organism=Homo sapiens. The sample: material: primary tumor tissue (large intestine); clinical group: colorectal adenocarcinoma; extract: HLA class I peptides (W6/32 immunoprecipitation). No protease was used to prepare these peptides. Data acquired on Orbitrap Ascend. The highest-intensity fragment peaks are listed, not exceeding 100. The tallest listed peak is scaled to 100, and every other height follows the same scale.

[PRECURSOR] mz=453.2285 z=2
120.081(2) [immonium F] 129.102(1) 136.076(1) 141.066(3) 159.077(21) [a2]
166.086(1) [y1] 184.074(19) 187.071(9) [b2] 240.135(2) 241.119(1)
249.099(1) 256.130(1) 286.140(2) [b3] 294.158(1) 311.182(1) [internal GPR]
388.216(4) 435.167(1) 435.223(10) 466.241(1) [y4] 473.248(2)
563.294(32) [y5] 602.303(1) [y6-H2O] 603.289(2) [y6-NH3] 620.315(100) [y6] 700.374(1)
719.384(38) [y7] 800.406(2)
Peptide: DAVGPRSGF
Posterior probability: 0.99
Mods: none; Calculated mass: 904.4403 Da; Matched intensity: 80%; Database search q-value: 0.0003; Source protein: Zinc finger protein 276 (ZNF276, Q8N554); Species: Homo sapiens; Precursor neutral mass: 904.442 Da